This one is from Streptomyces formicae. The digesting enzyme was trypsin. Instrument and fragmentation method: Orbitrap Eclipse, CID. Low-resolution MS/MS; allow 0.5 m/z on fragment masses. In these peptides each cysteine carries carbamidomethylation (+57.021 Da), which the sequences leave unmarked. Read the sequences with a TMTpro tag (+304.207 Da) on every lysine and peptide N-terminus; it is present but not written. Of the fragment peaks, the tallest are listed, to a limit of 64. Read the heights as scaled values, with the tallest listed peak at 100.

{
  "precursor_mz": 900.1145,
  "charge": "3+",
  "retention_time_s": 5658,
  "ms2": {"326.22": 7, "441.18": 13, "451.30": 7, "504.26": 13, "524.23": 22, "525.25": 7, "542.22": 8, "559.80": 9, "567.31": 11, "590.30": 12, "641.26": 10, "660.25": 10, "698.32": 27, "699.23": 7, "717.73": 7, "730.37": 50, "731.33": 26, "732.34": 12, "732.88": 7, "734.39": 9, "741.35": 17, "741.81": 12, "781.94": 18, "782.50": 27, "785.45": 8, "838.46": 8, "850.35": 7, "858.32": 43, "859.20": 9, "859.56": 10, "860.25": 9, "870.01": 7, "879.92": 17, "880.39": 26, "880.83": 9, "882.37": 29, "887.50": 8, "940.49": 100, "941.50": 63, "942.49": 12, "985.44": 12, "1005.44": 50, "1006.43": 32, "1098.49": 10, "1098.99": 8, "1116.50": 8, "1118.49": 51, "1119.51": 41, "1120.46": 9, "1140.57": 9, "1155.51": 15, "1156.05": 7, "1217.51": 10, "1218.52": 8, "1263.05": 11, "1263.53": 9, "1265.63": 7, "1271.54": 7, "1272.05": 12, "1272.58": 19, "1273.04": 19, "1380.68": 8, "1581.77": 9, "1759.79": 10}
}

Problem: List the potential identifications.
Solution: DFYPLPLDDTVLFCGHNSQR
ID confidence: very high, 99%
Next best: none close

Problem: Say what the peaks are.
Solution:
ion	m/z
y4	504.26
y5	641.26
y6	698.32
y7	858.32
y8	1005.44
y9	1118.49
y9++	559.80
y10	1217.51
y11++	660.25
y12++	717.73
y15++	880.39
y17++	985.44
b2	567.31
b3	730.37
b5	940.49
b8	1265.63
b9	1380.68
b10++	741.35
b16++	1098.49
b17++	1155.51
b19++	1263.05
b11-H2O++	781.94
b12-H2O++	838.46
y6 M+1	699.23
b3 M+1	731.33
y7 M+1	859.20
b5 M+1	941.50
y8 M+1	1006.43
y9 M+1	1119.51
y10 M+1	1218.52

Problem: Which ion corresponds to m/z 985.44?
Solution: The ion at m/z 985.44 is y17++, corresponding to the last 17 residues (PLPLDDTVLFCGHNSQR), charge 2+.

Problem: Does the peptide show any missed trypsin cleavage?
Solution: It has none.

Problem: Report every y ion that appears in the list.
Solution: y4, y5, y6, y7, y8, y9, y10, y11, y12, y15 and y17.

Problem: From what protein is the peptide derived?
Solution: Metallo-beta-lactamase superfamily hydrolase (KY5_7885c, A0A291QN49), residues 72 to 91.